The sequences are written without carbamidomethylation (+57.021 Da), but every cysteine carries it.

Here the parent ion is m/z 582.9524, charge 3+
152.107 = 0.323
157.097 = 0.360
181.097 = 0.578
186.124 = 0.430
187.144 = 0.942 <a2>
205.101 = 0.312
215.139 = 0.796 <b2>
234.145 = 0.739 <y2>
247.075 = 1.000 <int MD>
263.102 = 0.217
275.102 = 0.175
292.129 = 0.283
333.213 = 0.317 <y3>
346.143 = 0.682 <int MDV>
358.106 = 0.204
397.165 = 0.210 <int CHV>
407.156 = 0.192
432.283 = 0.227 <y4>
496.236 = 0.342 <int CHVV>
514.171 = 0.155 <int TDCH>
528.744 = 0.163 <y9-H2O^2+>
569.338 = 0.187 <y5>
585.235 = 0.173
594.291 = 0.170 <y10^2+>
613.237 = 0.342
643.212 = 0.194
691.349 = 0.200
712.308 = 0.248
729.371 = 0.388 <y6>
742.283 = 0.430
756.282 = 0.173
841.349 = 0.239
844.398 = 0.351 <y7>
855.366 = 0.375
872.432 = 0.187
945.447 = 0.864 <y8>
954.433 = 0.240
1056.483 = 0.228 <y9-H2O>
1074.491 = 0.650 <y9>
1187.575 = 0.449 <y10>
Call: LTMDVLETDCHVVSK [very strong]
Mods: only the fixed ones
Chemical formula: C73H123N19O26S2
Calculated monoisotopic mass: 1745.8328 Da
Intensity explained: 60%
Protein match: Fetuin B (fetub, A0A1S3KK24)
Organism: Salmo salar
Cleavage: one end was not made by the enzyme

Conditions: Derived from Salmo salar. Plasma diluted to 40 µg protein, in-solution trypsin digestion, ZipTip C18 cleanup; nanoLC on 50 cm Acclaim PepMap C18 coupled to Q Exactive, DDA top-10 HCD, label-free MS1 quantification with MaxQuant. The sample: material: blood plasma. Digest: trypsin. MS used: Q Exactive.